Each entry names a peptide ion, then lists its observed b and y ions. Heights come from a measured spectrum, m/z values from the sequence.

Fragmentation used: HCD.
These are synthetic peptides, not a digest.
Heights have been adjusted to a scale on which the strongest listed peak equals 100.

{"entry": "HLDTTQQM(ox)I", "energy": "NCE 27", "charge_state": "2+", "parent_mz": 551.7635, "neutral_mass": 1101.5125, "ms2": [[971.425, 26, "b8"], [824.390, 100, "b7"], [696.331, 62, "b6"], [568.273, 29, "b5"], [535.254, 2, "y4"], [486.216, 84, "b8²⁺"], [467.225, 11, "b4"], [412.698, 54, "b7²⁺"], [407.196, 13, "y3"], [366.177, 8, "b3"], [348.669, 24, "b6²⁺"], [284.640, 2, "b5²⁺"], [279.137, 63, "y2"], [251.150, 25, "b2"], [132.102, 12, "y1"]]}

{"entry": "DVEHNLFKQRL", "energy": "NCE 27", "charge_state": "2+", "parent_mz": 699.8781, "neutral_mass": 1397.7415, "ms2": [[1184.653, 7, "y9"], [1055.611, 21, "y8"], [983.495, 4, "b8"], [918.552, 56, "y7"], [855.400, 12, "b7"], [804.509, 29, "y6"], [708.331, 19, "b6"], [642.365, 57, "y10²⁺"], [634.331, 26, "b10²⁺"], [595.247, 19, "b5"], [592.830, 55, "y9²⁺"], [544.357, 20, "y4"], [528.309, 100, "y8²⁺"], [481.204, 28, "b4"], [416.262, 17, "y3"], [288.203, 11, "y2"], [215.103, 6, "b2"], [132.102, 7, "y1"]]}

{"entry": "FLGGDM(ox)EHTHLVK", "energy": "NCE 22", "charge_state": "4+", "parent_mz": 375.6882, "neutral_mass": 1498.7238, "ms2": [[620.293, 34, "y11²⁺"], [597.372, 2, "y5"], [591.782, 14, "y10²⁺"], [563.271, 29, "y9²⁺"], [505.758, 12, "y8²⁺"], [496.324, 2, "y4"], [451.559, 14, "y12³⁺"], [432.240, 4, "y7²⁺"], [413.864, 100, "y11³⁺"], [394.857, 37, "y10³⁺"], [375.850, 8, "y9³⁺"], [367.719, 4, "y6²⁺"], [359.265, 3, "y3"], [337.508, 2, "y8³⁺"], [299.190, 2, "y5²⁺"], [261.160, 11, "b2"], [246.181, 4, "y2"], [147.113, 7, "y1"]]}

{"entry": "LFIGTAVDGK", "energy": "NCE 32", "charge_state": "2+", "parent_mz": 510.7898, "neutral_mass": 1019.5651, "ms2": [[907.488, 16, "y9"], [760.420, 100, "y8"], [647.336, 89, "y7"], [590.314, 14, "y6"], [489.267, 11, "y5"], [418.230, 12, "y4"], [380.714, 1, "y8²⁺"], [374.244, 2, "b3"], [319.161, 26, "y3"], [261.160, 80, "b2"], [204.134, 17, "y2"], [147.113, 2, "y1"]]}

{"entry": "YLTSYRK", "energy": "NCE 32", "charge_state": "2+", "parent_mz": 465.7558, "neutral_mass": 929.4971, "ms2": [[767.441, 17, "y6"], [654.357, 100, "y5"], [553.309, 18, "y4"], [466.277, 6, "y3"], [465.234, 3, "b4"], [384.224, 5, "y6²⁺"], [378.202, 1, "b3"], [327.682, 7, "y5²⁺"], [277.155, 13, "b2"]]}

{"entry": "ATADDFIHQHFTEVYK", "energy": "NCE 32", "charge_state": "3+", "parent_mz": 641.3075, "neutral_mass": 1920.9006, "ms2": [[1301.664, 4, "y10"], [1188.580, 22, "y9"], [1051.521, 15, "y8"], [925.939, 13, "y15²⁺"], [923.462, 27, "y7"], [888.405, 2, "b15²⁺"], [875.415, 98, "y14²⁺"], [871.394, 1, "b8"], [839.897, 68, "y13²⁺"], [786.403, 18, "y6"], [782.383, 37, "y12²⁺"], [757.339, 8, "b13²⁺"], [734.336, 2, "b7"], [724.870, 30, "y11²⁺"], [651.336, 22, "y10²⁺"], [639.335, 18, "y5"], [594.793, 50, "y9²⁺"], [568.760, 2, "b10²⁺"], [538.287, 9, "y4"], [526.264, 3, "y8²⁺"], [474.183, 2, "b5"], [462.235, 3, "y7²⁺"], [409.245, 21, "y3"], [359.156, 4, "b4"], [310.176, 74, "y2"], [244.129, 1, "b3"], [173.092, 100, "b2"], [147.113, 40, "y1"]]}

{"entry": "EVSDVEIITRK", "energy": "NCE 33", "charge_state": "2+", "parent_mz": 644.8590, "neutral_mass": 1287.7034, "ms2": [[1060.600, 100, "y9"], [973.568, 27, "y8"], [858.541, 42, "y7"], [759.472, 96, "y6"], [630.430, 67, "y5"], [530.803, 22, "y9²⁺"], [530.246, 6, "b5"], [517.346, 38, "y4"], [487.287, 6, "y8²⁺"], [431.177, 31, "b4"], [429.774, 10, "y7²⁺"], [404.262, 20, "y3"], [316.150, 5, "b3"], [303.214, 5, "y2"], [229.118, 38, "b2"], [147.113, 22, "y1"]]}

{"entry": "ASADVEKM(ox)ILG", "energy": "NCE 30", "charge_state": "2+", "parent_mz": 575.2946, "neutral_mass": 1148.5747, "ms2": [[991.513, 8, "y9"], [961.466, 100, "b9"], [920.476, 14, "y8"], [848.382, 87, "b8"], [805.449, 9, "y7"], [706.380, 19, "y6"], [701.346, 38, "b7"], [577.338, 9, "y5"], [573.251, 11, "b6"], [537.779, 6, "b10²⁺"], [481.237, 7, "b9²⁺"], [449.243, 6, "y4"], [444.209, 17, "b5"], [424.695, 49, "b8²⁺"], [345.140, 24, "b4"], [189.123, 54, "y2"], [159.076, 33, "b2"]]}

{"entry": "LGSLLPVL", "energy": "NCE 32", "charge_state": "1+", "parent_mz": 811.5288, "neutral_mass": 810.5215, "ms2": [[680.434, 3, "b7"], [581.366, 3, "b6"], [484.313, 12, "b5"], [441.307, 13, "y4"], [371.229, 54, "b4"], [328.223, 100, "y3"], [258.145, 33, "b3"], [231.170, 8, "y2"], [171.113, 2, "b2"]]}

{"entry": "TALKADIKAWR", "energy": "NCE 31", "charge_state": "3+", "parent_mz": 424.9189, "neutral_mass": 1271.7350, "ms2": [[987.573, 2, "y8"], [859.478, 25, "y7"], [788.441, 9, "y6"], [713.419, 2, "b7"], [673.414, 9, "y5"], [600.335, 35, "b6"], [586.351, 13, "y10²⁺"], [560.330, 40, "y4"], [550.832, 38, "y9²⁺"], [494.290, 47, "y8²⁺"], [485.308, 6, "b5"], [432.235, 100, "y3"], [430.243, 17, "y7²⁺"], [414.271, 1, "b4"], [394.724, 4, "y6²⁺"], [361.198, 15, "y2"], [337.211, 54, "y5²⁺"], [286.176, 4, "b3"], [280.669, 22, "y4²⁺"], [175.119, 16, "y1"], [173.092, 37, "b2"]]}

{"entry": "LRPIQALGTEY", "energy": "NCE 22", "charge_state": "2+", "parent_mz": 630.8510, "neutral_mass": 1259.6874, "ms2": [[1079.621, 55, "b10"], [991.509, 34, "y9"], [950.578, 60, "b9"], [849.531, 34, "b8"], [792.509, 100, "b7"], [781.373, 7, "y7"], [679.425, 40, "b6"], [653.314, 12, "y6"], [608.388, 32, "b5"], [582.277, 17, "y5"], [540.314, 74, "b10²⁺"], [480.329, 15, "b4"], [475.793, 32, "b9²⁺"], [469.193, 27, "y4"], [425.269, 12, "b8²⁺"], [412.171, 12, "y3"], [396.758, 11, "b7²⁺"], [340.216, 6, "b6²⁺"], [311.124, 26, "y2"], [270.192, 41, "b2"], [182.081, 38, "y1"]]}